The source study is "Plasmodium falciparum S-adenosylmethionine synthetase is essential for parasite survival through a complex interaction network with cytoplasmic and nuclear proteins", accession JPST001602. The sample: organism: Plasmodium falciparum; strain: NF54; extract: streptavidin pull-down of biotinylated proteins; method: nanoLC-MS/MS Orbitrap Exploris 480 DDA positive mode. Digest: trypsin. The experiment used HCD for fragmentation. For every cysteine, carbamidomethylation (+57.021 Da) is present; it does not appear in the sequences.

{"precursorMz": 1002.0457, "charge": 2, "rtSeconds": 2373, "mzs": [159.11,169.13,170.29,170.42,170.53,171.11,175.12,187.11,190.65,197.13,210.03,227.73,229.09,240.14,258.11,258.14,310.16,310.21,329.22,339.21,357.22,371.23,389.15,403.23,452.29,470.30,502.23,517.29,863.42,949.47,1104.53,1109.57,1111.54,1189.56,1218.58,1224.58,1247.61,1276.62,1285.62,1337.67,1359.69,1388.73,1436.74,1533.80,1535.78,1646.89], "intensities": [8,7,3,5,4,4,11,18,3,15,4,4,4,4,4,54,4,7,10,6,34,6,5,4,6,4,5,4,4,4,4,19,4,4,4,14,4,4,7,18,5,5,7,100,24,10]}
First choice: SVAVLPVIDSTNQYLLDR
Confidence in the match: 99%
PTMs: none | Intensity explained: 74% | Bond coverage: 10 of 17 | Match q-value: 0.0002 | Measured neutral mass: 2002.077 Da
Fragment assignments: y1 at 175.12, y3 at 403.23, y9 at 1109.57, y10 at 1224.58, y11 at 1337.67, y12 at 1436.74, y13 at 1533.80, y14 at 1646.89, b2 at 187.11, b3 at 258.14, b4 at 357.22, b5 at 470.30, b3-H2O at 240.14, b4-H2O at 339.21, b5-H2O at 452.29, a2 at 159.11, a4 at 329.22, int. PV-CO at 169.13, int. VA at 171.11, int. PV at 197.13, int. VLP at 310.21